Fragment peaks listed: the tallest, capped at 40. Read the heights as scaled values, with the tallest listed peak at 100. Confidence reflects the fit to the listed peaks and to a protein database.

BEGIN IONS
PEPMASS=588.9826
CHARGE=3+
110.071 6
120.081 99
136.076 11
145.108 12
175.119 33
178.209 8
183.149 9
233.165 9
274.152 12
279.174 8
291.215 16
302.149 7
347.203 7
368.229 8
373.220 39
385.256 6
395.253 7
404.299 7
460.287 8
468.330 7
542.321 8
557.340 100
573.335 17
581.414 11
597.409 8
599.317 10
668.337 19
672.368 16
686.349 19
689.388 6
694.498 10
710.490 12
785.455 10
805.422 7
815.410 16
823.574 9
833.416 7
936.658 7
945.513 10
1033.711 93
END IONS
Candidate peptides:
1. [iTRAQ4plex]-EVPESFFIDPLTAR | 90%
Molecular formula: C79[13C]3H125N18[15N]O24
Calculated mass: 1763.9216 Da
Precursor mass error: +2.5 ppm
Intensity explained: 59%
Bond coverage: 11 of 13
Neutral mass: 1763.926 Da
Residues the ladder does not order: P3-E4, T12-A13
Fragment annotation:
imm F 120.081
tag ion 145.108
y1 175.119
b1 274.152
y5^2 279.174
y3 347.203
b2 373.220
y4 460.287
y5 557.340
b4 599.317
b5-H2O 668.337
y6 672.368
b5 686.349
y7 785.455
a6 805.422
b6-H2O 815.410
b6 833.416

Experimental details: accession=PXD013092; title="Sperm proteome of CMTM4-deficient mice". Organism: Mus musculus. Sample conditions: material: sperm; itraq mix: Cmtm4 knockout and wild type. Enzyme used for proteolysis: trypsin. Spectrometer: Q Exactive.